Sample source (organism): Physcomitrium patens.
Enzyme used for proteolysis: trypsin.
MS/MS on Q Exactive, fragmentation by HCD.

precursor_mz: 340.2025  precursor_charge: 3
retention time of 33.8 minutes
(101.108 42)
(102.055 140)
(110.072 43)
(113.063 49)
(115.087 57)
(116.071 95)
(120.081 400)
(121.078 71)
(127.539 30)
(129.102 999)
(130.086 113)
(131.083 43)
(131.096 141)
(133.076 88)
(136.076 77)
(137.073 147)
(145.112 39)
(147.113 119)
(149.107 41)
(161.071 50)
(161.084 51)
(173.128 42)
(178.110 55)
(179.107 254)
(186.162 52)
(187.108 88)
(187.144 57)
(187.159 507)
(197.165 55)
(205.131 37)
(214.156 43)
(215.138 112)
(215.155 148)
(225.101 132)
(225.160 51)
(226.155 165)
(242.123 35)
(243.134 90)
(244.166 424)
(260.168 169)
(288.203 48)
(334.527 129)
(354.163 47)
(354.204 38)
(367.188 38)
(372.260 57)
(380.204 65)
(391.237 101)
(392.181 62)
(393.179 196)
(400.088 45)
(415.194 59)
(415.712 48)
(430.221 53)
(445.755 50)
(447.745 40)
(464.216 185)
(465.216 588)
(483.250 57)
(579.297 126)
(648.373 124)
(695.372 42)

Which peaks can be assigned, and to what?
y1 147.113 | y2 244.166 | y3 372.260 | y4^2 260.168 | y5 648.373 | y7^2 445.755 | y1-H2O 129.102 | y1-NH3 130.086 | y2-H2O 226.155 | y6-H2O^2 380.204 | b2-NH3 225.160 | b3-NH3 354.204 | b4-NH3 483.250 | b4-NH3^2 242.123 | a1 101.108 | precursor-NH3^3 334.527 | imm E 102.055 | imm F 120.081

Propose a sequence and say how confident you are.
KLEEFKPK
Posterior probability: 0.99

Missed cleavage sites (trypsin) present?
The peptide has 1, after K1.